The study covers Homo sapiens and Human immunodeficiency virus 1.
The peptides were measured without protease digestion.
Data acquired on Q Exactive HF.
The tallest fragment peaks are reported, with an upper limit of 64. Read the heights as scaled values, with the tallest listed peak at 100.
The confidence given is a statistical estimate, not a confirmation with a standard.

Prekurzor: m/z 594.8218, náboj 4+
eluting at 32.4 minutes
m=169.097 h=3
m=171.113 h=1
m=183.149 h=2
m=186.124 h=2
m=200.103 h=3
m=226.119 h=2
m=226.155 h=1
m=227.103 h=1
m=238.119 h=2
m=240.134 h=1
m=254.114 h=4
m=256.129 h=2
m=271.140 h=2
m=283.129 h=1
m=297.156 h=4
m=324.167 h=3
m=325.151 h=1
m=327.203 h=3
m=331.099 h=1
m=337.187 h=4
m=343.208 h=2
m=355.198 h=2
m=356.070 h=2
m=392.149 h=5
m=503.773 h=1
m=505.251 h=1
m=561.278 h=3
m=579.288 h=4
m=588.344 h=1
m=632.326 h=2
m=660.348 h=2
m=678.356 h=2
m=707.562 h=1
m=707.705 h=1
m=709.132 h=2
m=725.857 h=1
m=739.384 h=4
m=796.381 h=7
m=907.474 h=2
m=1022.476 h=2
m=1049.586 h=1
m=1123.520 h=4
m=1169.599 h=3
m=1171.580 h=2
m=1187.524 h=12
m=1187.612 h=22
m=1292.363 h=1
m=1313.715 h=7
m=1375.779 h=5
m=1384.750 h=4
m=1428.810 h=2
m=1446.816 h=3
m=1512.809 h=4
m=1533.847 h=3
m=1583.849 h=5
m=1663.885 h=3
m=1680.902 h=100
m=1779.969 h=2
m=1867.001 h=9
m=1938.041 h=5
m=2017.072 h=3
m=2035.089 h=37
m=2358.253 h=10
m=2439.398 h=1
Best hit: QAAAPASVPAQAPKRTQAPTKASE [high, 99%]
Modifications: none; Chemical formula: C101H170N32O34; Monoisotopic mass: 2375.2557 Da; Bond coverage: 12 of 23; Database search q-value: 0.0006; Taxon: Homo sapiens; Neutral mass: 2375.258 Da; Stretches of unproven order: Q1-A2, P13-A18, P19-E24
Assigned peaks:
ion	m/z
y16	1680.90
y20	2035.09
y18	1867.00
y12	1313.72
y15	1583.85
y19	1938.04
b7-H2O	579.29
y13	1384.75
b3-NH3	254.11
int. PAQ	297.16
y14	1512.81
int. AP	169.10
b4-H2O	324.17
y20-H2O	2017.07
y16-NH3	1663.89
int. PTK	327.20
b2	200.10
y17	1779.97
b3	271.14
int. PASV	355.20
b8-H2O	678.36
int. PAS	256.13
int. PAS-H2O	238.12
y6	632.33
int. PK	226.16
b4-NH3	325.15
int. AAP	240.13